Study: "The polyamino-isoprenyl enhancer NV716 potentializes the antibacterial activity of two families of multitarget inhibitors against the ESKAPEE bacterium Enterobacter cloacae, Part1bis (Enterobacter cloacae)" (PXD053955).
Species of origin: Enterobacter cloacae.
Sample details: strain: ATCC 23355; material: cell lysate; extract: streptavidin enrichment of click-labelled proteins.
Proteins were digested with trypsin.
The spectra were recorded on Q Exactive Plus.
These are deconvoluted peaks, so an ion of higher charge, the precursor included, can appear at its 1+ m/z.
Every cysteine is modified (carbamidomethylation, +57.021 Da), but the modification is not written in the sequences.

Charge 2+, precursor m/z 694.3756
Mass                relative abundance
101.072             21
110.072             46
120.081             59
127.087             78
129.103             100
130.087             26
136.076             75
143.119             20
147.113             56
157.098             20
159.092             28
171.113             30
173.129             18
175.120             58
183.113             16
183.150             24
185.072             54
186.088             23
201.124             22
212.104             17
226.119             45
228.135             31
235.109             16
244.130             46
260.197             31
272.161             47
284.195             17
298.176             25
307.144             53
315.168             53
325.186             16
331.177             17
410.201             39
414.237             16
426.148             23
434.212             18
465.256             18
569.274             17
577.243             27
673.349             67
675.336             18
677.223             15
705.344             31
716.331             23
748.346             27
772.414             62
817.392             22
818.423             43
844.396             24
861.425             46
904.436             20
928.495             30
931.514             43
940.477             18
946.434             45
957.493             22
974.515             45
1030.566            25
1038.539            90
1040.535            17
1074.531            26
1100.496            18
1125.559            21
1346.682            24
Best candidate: GSVAVLIK[Carbamyl]DEEGK
Confidence in the match: 90%
Modified residues: carbamylation on K8 | Formula: C59H102N16O22 | Theoretical neutral mass: 1386.7355 Da | Precursor error: +0.9 ppm | Explained intensity: 29% | Source protein: Catabolite activator protein (crp, A0A094XFJ0) | Protein positions: 46-58 | Protein's organism: Enterobacter cloacae | Measured neutral mass: 1386.737 Da
Ion assignments: [(129.103, "y1-H2O"), (130.087, "y1-NH3"), (147.113, "y1"), (226.119, "b3-H2O"), (244.130, "b3"), (284.195, "internal AVL"), (315.168, "b4"), (414.237, "b5"), (577.243, "y5"), (748.346, "y6"), (844.396, "y7-NH3"), (861.425, "y7"), (957.493, "y8-NH3"), (974.515, "y8"), (1038.539, "b10-NH3")]